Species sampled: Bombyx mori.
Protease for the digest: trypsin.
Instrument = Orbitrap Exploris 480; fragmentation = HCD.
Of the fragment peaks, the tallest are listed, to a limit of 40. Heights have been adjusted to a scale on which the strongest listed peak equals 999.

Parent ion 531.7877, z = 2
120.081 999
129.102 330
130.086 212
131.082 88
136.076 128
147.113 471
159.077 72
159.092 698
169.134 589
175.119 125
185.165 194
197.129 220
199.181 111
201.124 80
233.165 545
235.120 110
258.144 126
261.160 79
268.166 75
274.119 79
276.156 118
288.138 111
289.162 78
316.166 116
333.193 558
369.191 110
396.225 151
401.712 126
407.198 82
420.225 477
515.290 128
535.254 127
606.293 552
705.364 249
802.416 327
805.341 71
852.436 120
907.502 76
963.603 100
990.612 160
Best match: FIPVAGAMEK 0.99
Elemental formula: C49H79N11O13S | Theoretical neutral mass: 1061.5580 Da | Precursor mass error: +2.7 ppm | Backbone bonds with an ion: 7 of 9 | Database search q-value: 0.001 | Neutral mass: 1061.561 Da | Residues whose order the peaks leave open: F1-I2, G6-A7
Fragment ions: y1 = 147.113, y2 = 276.156, y3 = 407.198, y5 = 535.254, y6 = 606.293, y7 = 705.364, y8 = 802.416, y8²⁺ = 401.712, b2 = 261.160, y1-H2O = 129.102, y1-NH3 = 130.086, y2-H2O = 258.144, a2 = 233.165, int PV-CO = 169.134, int PV = 197.129, int PVA = 268.166, int PVAGA = 396.225, immonium F = 120.081